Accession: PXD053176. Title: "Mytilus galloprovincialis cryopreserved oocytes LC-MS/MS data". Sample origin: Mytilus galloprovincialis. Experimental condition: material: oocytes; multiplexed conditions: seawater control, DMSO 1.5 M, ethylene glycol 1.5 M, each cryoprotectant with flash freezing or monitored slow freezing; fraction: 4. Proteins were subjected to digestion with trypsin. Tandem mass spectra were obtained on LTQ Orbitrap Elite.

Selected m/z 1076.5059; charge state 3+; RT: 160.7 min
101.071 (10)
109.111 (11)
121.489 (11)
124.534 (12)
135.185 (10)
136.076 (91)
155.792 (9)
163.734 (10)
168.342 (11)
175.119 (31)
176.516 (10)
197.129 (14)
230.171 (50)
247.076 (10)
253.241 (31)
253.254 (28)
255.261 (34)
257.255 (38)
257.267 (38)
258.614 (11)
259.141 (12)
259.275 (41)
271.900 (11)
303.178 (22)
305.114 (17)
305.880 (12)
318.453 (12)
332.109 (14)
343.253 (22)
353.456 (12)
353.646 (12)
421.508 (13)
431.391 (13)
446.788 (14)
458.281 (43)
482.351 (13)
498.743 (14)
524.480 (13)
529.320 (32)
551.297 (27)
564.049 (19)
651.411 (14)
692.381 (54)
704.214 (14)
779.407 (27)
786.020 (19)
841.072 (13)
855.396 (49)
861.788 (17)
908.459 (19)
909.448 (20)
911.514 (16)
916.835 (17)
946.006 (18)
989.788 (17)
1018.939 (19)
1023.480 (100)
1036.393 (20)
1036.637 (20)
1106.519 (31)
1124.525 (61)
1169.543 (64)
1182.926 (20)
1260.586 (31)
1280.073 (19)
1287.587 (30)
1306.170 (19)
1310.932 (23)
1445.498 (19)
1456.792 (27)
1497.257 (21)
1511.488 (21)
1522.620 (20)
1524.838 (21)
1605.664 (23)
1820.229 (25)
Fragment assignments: 175.119 y1 | 303.178 y2 | 855.396 y7 | 1169.543 y10 | 343.253 b1 | 458.281 b2 | 529.320 b3 | 692.381 b4 | 779.407 b5 | 908.459 b6 | 1023.480 b7 | 1124.525 b8 | 1287.587 b9 | 1106.519 b8-H2O | 332.109 internal SED | 101.071 Imm-Q | 136.076 Imm-Y | 230.171 intact tag
Candidates:
1. (+229.16)-LDAYSEDTYINMGDQLNSISTNSYQR (0.99)
Modifications: a TMT 6/10/11-plex tag on the N-terminus
Chemical formula: C134[13C]4H212N35[15N]O51S
Monoisotopic mass: 3226.4927 Da
Mass error: +1.0 ppm
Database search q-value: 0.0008
Order not fixed by the main ion series: I10-L16, N17-I19, S20-Y24